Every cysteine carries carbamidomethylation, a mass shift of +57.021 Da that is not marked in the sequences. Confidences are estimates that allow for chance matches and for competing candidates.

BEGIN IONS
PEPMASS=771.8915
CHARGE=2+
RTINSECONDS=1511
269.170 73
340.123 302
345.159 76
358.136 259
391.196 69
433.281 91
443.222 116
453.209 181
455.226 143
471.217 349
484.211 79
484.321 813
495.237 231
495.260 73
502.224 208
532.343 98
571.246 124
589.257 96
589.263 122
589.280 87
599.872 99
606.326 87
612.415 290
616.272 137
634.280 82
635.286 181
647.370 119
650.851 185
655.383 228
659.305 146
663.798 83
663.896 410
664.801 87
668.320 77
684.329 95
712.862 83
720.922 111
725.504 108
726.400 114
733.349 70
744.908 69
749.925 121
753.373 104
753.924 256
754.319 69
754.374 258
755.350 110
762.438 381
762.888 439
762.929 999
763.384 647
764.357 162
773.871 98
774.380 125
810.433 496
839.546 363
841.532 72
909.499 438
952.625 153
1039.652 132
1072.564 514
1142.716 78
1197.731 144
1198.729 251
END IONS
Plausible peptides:
  ENNLYVYDVASKK (confident)
Monoisotopic mass: 1541.7726 Da | Intensity explained: 34% | Cleavages seen: 6 of 12 | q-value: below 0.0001
Peak annotations: 340.123 [b3-H2O+] | 358.136 [b3+] | 391.196 [int. NLY] | 443.222 [a4+] | 453.209 [b4-H2O+] | 471.217 [b4+] | 532.343 [y5+] | 616.272 [b5-H2O+] | 634.280 [b5+] | 647.370 [y6+] | 733.349 [b6+] | 762.888 [precursor-H2O++] | 763.384 [precursor-NH3++] | 810.433 [y7+] | 909.499 [y8+] | 1072.564 [y9+]
Likely interfering peptide: TNQGTSINLKPIVR/2 at m/z 770.94, with 484.321 [y4+] | 502.224 [b5+] | 589.257 [b6+] | 612.415 [y5+] | 725.504 [y6+] | 839.546 [y7+] | 952.625 [y8+] | 1039.652 [y9+] | 1197.731 [y11+]

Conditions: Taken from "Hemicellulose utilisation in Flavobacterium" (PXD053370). Biological source: Flavobacterium sp. F52. Experimental condition: material: whole cells; medium: minimal A medium with glucose. Cleavage enzyme: trypsin. The measurements were made on Orbitrap Fusion.